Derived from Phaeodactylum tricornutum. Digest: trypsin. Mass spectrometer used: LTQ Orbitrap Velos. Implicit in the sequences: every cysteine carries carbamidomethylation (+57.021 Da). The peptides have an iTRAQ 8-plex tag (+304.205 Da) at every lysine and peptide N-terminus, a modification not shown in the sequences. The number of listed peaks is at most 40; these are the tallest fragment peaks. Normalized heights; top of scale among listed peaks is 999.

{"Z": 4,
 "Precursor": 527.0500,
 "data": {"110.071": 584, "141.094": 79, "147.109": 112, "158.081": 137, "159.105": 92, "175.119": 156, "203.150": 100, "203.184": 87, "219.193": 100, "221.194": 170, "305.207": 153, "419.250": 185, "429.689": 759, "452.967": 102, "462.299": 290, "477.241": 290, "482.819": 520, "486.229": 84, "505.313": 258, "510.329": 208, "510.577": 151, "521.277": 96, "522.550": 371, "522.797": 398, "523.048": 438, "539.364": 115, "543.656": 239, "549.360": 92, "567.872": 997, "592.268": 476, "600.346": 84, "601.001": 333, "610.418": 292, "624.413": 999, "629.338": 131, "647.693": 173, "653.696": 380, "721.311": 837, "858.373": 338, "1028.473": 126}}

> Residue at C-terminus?
R (arginine).

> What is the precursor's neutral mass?
The expression (m/z − 1.00728) × 4 evaluates to 2104.171 Da.

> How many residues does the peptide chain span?
Peptide length = 13 residues.

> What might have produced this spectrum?
NLKLGIHEDSTNR
Est. probability: 99%

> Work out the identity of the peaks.
| m/z | ion |
|---|---|
| 110.071 | H immonium |
| 175.119 | y1 |
| 419.250 | b1 |
| 429.689 | y7^2+ |
| 462.299 | b7^3+ |
| 477.241 | y4 |
| 482.819 | b3^2+ |
| 486.229 | y8^2+ |
| 505.313 | b8^3+ |
| 522.550 | parent-18^4+ |
| 522.797 | parent-17^4+ |
| 523.048 | parent-17^4+ 13C |
| 539.364 | b4^2+ |
| 543.656 | b9^3+ |
| 567.872 | b5^2+ |
| 592.268 | y5 |
| 624.413 | b6^2+ |
| 721.311 | y6 |
| 858.373 | y7 |
| 1028.473 | y9 |

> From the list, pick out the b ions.
b1, b3, b4, b5, b6, b7, b8 and b9.